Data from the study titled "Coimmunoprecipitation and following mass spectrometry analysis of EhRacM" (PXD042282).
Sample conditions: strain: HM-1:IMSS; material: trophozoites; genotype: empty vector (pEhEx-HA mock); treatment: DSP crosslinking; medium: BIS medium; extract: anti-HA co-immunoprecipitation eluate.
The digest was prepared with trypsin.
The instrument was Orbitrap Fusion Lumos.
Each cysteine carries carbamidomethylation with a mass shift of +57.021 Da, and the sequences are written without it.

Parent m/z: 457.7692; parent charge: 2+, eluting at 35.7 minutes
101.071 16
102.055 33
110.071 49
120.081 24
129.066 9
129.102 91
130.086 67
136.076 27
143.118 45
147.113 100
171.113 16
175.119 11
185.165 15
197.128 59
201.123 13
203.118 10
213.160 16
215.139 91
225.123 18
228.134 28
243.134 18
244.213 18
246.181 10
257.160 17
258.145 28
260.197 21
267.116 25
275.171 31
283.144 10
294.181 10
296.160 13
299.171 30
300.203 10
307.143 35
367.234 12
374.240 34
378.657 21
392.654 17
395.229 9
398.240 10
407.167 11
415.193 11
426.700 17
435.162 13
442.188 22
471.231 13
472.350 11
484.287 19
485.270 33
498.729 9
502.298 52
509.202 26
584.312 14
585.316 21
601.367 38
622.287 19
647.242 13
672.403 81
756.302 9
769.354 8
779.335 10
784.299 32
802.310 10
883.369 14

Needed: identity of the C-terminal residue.
Lysine [K].

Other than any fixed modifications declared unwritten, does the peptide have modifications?
No, none to report.

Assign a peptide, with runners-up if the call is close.
1. ELAVQVQK | 99%

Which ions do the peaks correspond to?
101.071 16 imm Q
102.055 33 a1
110.071 49 ?
120.081 24 ?
129.066 9 ?
129.102 91 y1-18
130.086 67 y1-17
136.076 27 ?
143.118 45 ?
147.113 100 y1
171.113 16 ?
175.119 11 ?
185.165 15 ?
197.128 59 ?
201.123 13 ?
203.118 10 ?
213.160 16 ?
215.139 91 a2
225.123 18 b2-18
228.134 28 ?
243.134 18 b2
244.213 18 ?
246.181 10 ?
257.160 17 y2-18
258.145 28 y2-17
260.197 21 ?
267.116 25 ?
275.171 31 y2
283.144 10 ?
294.181 10 ?
296.160 13 b3-18
299.171 30 int AVQ
300.203 10 ?
307.143 35 ?
367.234 12 ?
374.240 34 y3
378.657 21 ?
392.654 17 ?
395.229 9 b4-18
398.240 10 int AVQV
407.167 11 ?
415.193 11 ?
426.700 17 ?
435.162 13 ?
442.188 22 ?
471.231 13 ?
472.350 11 ?
484.287 19 y4-18
485.270 33 y4-17
498.729 9 ?
502.298 52 y4
509.202 26 ?
584.312 14 ?
585.316 21 ?
601.367 38 y5
622.287 19 ?
647.242 13 ?
672.403 81 y6
756.302 9 ?
769.354 8 ?
779.335 10 ?
784.299 32 ?
802.310 10 ?
883.369 14 ?

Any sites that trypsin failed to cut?
The peptide contains none.